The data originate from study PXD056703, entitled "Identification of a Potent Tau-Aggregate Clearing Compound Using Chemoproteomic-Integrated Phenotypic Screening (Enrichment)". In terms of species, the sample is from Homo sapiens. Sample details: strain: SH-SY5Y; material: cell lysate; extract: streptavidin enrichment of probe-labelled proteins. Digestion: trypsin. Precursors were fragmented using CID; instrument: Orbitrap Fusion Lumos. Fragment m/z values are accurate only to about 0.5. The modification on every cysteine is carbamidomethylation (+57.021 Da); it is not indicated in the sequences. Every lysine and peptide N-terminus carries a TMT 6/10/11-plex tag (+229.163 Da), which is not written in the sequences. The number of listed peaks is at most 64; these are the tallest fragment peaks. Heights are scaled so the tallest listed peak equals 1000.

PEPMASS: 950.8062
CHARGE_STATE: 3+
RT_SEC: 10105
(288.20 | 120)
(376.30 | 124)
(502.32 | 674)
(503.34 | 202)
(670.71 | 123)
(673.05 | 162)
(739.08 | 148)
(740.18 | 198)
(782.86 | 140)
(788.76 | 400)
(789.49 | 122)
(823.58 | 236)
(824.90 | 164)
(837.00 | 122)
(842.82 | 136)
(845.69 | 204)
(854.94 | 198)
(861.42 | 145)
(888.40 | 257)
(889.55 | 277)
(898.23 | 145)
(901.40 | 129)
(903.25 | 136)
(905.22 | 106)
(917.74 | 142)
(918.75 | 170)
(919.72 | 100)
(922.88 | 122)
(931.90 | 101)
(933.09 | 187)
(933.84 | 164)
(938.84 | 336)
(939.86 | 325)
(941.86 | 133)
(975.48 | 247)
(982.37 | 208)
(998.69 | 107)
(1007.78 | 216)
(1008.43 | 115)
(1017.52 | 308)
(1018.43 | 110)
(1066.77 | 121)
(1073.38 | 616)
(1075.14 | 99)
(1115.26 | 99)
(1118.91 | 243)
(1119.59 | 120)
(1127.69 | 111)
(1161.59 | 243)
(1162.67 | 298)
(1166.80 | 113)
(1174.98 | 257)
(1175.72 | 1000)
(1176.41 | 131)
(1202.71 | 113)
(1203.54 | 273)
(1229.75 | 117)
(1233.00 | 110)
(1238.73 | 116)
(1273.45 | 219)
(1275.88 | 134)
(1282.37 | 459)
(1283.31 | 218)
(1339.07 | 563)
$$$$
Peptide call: ALSCQEVTDDEVLDASCLLDVLR (0.99)
Modifications: only the fixed ones
Monoisotopic mass: 2849.3990 Da
Bonds covered: 12 of 22
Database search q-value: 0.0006
Neutral mass: 2849.397 Da
Peak assignments: 288.20 is y2, 502.32 is y4, 503.34 is y4 M+1, 788.76 is b12++, 789.49 is b5, 845.69 is b13++, 888.40 is y7, 901.40 is b6-NH3, 903.25 is b14++, 917.74 is y16++, 938.84 is b15++, 975.48 is y8, 1017.52 is b7, 1018.43 is b7 M+1, 1161.59 is y10, 1174.98 is b19++, 1175.72 is y20++, 1275.88 is y22++, 1282.37 is b21++, 1339.07 is b22++